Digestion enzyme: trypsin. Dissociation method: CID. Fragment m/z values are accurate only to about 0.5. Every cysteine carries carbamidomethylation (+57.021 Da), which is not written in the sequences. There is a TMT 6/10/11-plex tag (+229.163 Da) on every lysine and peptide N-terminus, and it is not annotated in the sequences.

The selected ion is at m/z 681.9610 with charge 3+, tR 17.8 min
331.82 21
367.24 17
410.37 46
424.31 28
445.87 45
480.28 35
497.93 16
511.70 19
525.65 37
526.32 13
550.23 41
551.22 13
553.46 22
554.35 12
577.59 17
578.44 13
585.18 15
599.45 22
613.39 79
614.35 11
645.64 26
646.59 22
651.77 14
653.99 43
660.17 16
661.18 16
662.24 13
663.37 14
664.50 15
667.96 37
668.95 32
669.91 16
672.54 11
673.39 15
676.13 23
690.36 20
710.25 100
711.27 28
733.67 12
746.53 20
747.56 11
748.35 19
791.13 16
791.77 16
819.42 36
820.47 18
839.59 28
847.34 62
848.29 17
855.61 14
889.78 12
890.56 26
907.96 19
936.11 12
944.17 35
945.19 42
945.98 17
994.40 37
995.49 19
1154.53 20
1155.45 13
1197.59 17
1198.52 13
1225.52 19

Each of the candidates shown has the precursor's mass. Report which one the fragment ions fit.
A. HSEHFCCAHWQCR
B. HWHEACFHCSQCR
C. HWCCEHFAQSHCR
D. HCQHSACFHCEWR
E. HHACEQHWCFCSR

HWHEACFHCSQCR, labeled B. Matched fragment ions of the b and y series: 4 for A, 26 for B, 5 for C, 2 for D and 3 for E.

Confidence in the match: firm
Peak identities: b1 (367.24), b4^2 (410.37), y6^2 (424.31), b5^2 or b8^3 (445.87), y7^2 or y11^3 (497.93), b6^2 (525.65), y4 (550.23), y4 isotope (551.22), b2 (553.46), b7^2 (599.45), y9^2 (613.39), b8^2 (667.96), precursor-H2O^3 (676.13), b3 (690.36), y5 (710.25), y5 isotope (711.27), y11^2 (746.53), b4 (819.42), b4 isotope (820.47), y12^2 (839.59), y6 (847.34), y6 isotope (848.29), b11^2 (855.61), b5 (890.56), y7 (994.40), y7 isotope (995.49), y8 (1154.53), y8 isotope (1155.45), b7 (1197.59), b7 isotope (1198.52), y9 (1225.52)